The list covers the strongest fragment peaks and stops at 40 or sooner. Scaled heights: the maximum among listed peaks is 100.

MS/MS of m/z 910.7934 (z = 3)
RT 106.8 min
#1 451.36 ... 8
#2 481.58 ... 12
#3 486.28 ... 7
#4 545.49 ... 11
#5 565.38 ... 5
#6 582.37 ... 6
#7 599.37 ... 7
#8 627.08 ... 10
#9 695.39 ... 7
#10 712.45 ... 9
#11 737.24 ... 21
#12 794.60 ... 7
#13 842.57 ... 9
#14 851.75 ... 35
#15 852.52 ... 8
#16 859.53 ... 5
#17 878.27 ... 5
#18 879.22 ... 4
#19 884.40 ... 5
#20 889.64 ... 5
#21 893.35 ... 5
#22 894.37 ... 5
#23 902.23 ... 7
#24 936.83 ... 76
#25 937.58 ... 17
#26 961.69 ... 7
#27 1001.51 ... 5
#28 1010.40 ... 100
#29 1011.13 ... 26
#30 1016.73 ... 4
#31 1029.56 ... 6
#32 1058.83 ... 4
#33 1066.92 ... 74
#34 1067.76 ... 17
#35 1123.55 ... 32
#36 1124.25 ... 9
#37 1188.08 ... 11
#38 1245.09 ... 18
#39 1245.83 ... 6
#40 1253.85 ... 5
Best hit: NQNEIIFGLNDGYYGAPFEHK(+304.21)
Conf.: 0.99
Modified residues: a TMTpro tag on K21
Monoisotopic mass: 2729.3410 Da
Mass error: +6.3 ppm
Intensity explained: 77%
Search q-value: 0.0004
Protein: UV radiation resistance-associated gene protein (UVRAG, Q9P2Y5)
Protein positions: 149-169
Neutral mass: 2729.358 Da
Peak identities:
  451.36 y(1)
  961.69 y(5)
  481.58 y(5)++
  545.49 y(7)++
  627.08 y(8)++
  737.24 y(10)++
  794.60 y(11)++
  851.75 y(12)++
  936.83 y(14)++
  1010.40 y(15)++
  1066.92 y(16)++
  1123.55 y(17)++
  1188.08 y(18)++
  1245.09 y(19)++
  486.28 b(4)
  599.37 b(5)
  712.45 b(6)
  859.53 b(7)
  1029.56 b(9)
  582.37 b(5)-NH3
  695.39 b(6)-NH3
  842.57 y(12)-H2O++ or b(7)-NH3

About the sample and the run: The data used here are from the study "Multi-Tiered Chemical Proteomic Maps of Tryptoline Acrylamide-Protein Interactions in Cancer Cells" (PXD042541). Organism of origin: Homo sapiens. Experimental condition: strain: Ramos; material: cells. Enzyme used for proteolysis: trypsin. Fragmented using CID. Fragment masses are of low resolution, good to about 0.5 m/z.